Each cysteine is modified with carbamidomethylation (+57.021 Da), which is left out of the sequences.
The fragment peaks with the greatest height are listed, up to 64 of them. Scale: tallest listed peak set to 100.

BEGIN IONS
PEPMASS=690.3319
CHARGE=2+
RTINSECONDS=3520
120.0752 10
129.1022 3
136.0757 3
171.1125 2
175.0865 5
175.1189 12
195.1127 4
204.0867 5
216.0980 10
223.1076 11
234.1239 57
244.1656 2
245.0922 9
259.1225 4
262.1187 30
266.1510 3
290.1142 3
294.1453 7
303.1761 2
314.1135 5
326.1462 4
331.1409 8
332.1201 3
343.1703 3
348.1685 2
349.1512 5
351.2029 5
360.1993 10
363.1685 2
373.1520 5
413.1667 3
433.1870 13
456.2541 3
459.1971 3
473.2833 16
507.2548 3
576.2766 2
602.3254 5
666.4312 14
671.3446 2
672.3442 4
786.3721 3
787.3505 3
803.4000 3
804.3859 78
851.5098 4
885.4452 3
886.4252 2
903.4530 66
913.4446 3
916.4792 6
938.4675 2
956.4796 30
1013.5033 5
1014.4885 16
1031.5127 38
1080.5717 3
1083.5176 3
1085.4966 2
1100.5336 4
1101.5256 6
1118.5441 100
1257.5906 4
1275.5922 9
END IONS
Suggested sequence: NFSQVDSELGQR [0.99]
PTMs: none | Formula: C57H90N18O22 | Precursor mass error: +1.1 ppm | Explained intensity: 73% | Cleavages seen: 9 of 11 | Protein match: Catalase core domain-containing protein (g.15372, A0A1B6G2X4) | Location: 170-181 | Residues whose order the peaks leave open: N1-F2, D6-S7
Marked peaks:
internal LG: 171.1125
y1+: 175.1189
internal SQ: 216.0980
a2+: 234.1239
b2-NH3+: 245.0922
b2+: 262.1187
y2+: 303.1761
b3-H2O+: 331.1409
y3-NH3+: 343.1703
b3+: 349.1512
y3+: 360.1993
internal FSQ: 363.1685
y4-NH3+: 456.2541
b4-H2O+: 459.1971
y4+: 473.2833
y9-H2O++: 507.2548
b5+: 576.2766
y5+: 602.3254
y6-H2O+: 671.3446
y7-H2O+: 786.3721
y7+: 804.3859
y8-H2O+: 885.4452
y8-NH3+: 886.4252
y8+: 903.4530
y9-H2O+: 1013.5033
y9-NH3+: 1014.4885
y9+: 1031.5127
y10-H2O+: 1100.5336
y10-NH3+: 1101.5256
y10+: 1118.5441

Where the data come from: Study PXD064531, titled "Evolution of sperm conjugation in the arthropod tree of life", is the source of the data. Conditions of this sample: organism: Cuerna striata; material: spermatostyles (pooled from several males); extract: SDS-PAGE gel slice, in-gel tryptic digest; fraction: gel slice 2. Enzyme: trypsin. The instrument was Orbitrap Fusion Lumos.